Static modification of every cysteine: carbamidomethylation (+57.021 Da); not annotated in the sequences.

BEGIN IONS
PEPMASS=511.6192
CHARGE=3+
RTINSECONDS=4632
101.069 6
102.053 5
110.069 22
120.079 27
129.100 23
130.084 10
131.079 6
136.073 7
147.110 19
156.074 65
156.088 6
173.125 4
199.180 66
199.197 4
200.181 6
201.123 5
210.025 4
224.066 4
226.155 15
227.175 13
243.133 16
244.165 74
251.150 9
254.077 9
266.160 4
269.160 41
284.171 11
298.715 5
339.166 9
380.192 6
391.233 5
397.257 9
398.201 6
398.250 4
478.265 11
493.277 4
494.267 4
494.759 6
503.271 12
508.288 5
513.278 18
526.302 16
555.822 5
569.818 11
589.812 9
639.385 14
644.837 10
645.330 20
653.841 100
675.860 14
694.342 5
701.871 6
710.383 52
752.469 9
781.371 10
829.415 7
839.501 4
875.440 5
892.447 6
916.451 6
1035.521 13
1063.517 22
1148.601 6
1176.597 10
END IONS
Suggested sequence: LLQRIQSSESFPK
Reliability: 99%
Also possible: -
Modifications: none
Molecular formula: C68H113N19O21
Precursor mass error: -0.0 ppm
Bonds covered: 9 of 12
Organism: Homo sapiens
Neutral mass: 1531.836 Da
Order not fixed by the main ion series: R4-Q6, S8-E9
Matched peaks:
ion	m/z
immonium Q	101.069
immonium F	120.079
y1-NH3	130.084
y1	147.110
a2	199.180
y2-H2O	226.155
b2	227.175
y2	244.165
y3	391.233
internal LQR	398.250
y4	478.265
y10++	589.812
y11-H2O++	644.837
y11-NH3++	645.330
y11++	653.841
y6	694.342
y12-NH3++	701.871
y12++	710.383
y7	781.371
b7	839.501

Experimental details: The biological source of the sample is Homo sapiens. Experimental condition: material: brain; extract: sarkosyl-insoluble fraction; clinical group: Parkinson's disease; method: label-free LC-MS/MS, Q Exactive Plus. Digest: trypsin. The data were collected using HCD fragmentation.